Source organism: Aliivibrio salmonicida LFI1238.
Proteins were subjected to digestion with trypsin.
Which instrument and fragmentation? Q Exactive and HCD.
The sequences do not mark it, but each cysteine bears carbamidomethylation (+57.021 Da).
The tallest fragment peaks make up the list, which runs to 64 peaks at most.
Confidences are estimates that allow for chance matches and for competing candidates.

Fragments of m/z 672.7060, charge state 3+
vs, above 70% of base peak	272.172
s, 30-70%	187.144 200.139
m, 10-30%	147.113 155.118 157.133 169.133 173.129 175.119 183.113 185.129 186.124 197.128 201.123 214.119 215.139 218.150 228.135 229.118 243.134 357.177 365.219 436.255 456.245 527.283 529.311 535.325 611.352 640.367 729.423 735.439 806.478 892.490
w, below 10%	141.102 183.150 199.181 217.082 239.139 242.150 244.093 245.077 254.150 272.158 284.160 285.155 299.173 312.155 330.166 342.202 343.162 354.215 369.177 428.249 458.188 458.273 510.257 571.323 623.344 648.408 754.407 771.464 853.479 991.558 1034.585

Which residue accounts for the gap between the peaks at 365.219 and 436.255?
The gap equals 71.036 and corresponds to alanine (A), which has a residue mass of 71.037.

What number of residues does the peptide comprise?
The peptide is 19 residues long.

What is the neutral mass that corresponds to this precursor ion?
2015.096 Da, obtained as 3 × (m/z − 1.00728).

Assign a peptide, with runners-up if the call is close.
1. LENVAINVEDIASLVAFAK (near certain, 99%)

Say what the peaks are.
147.113 y1, 218.150 y2, 365.219 y3, 183.113 y3 2+, 436.255 y4, 535.325 y5, 648.408 y6, 735.439 y7, 806.478 y8, 1034.585 y10, 243.134 b2, 357.177 b3, 456.245 b4, 527.283 b5, 640.367 b6, 754.407 b7, 853.479 b8, 200.139 y2-H2O, 201.123 y2-NH3, 510.257 b5-NH3, 623.344 b6-NH3, 215.139 a2, 428.249 a4, 285.155 NVA internal, 299.173 AIN internal, 343.162 ENV internal, 458.188 NVED internal

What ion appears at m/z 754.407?
Peak at m/z 754.407, assigned b7: the first 7 residues (LENVAIN), charge 1+.